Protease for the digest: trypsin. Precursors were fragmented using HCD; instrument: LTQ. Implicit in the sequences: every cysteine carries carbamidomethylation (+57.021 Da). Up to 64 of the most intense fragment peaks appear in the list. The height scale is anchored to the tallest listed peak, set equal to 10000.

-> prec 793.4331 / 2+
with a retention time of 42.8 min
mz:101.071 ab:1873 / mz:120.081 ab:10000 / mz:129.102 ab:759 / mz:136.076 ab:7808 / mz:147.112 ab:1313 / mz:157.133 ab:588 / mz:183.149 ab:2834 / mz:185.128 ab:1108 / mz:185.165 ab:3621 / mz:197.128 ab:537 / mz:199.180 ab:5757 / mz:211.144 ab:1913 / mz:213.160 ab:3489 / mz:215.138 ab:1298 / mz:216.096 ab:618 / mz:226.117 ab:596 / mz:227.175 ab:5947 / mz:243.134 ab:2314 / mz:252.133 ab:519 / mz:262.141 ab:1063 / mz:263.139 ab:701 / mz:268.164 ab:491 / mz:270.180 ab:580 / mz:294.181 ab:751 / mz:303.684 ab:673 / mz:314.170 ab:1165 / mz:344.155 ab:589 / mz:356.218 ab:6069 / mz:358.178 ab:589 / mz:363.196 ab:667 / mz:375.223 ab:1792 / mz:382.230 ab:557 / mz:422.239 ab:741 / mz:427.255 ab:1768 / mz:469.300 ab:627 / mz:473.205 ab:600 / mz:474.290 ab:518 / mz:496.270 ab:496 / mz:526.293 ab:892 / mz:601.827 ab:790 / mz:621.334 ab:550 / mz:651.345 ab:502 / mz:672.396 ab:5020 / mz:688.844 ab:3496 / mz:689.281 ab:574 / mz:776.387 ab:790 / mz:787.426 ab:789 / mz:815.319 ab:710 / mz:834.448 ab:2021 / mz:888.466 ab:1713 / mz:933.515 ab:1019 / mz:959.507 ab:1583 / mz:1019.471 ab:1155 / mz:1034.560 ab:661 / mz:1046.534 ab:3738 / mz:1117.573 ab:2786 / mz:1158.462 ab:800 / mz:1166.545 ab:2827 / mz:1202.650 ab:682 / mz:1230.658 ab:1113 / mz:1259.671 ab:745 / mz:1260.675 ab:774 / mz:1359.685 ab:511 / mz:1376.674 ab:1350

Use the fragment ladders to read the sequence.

The precursor at m/z 793.4331, charge 2+, has a neutral mass of 1584.852 Da.

We read the y series from the C-terminus, starting from water plus a proton (19.018):
y1 147.112: +128.094 = K
y2 262.141: +115.029 = D
y3 375.223: +113.082 = L/I
y4 474.290: +99.067 = V
y6 672.396: +198.106 = tentatively P + T, order unknown
y7 787.426: +115.030 = D
y8 888.466: +101.040 = T
y9 959.507: +71.041 = A
y10 1046.534: +87.027 = S
y11 1117.573: +71.039 = A
y12 1230.658: +113.085 = L/I
y13 1359.685: +129.027 = E
The last y ion falls 226.17 short of MH+, which corresponds to perhaps L/I + L/I

b-ion ladder, read starting at the N-terminus, from a single proton (1.007):
b2 227.175: +226.168 = perhaps L/I + L/I
b3 356.218: +129.043 = E
b4 469.300: +113.082 = L/I

Partial sequence: {226.168}ELASATD{198.106}VLDK. L is written for L/I.

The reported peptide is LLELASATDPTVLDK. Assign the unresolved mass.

226.168: LL, 226.168 by calculation
198.106: PT, 198.100 by calculation
Its calculated mass is 1584.861 Da, and the precursor gives 1584.852.

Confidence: 90%
Marked peaks:
129.102 y1-18
147.112 y1
199.180 a2
227.175 b2
262.141 y2
314.170 int(ELA)
356.218 b3
375.223 y3
427.255 int(LELA)
469.300 b4
474.290 y4
672.396 y6
787.426 y7
888.466 y8
959.507 y9
1046.534 y10
1117.573 y11
1230.658 y12
1359.685 y13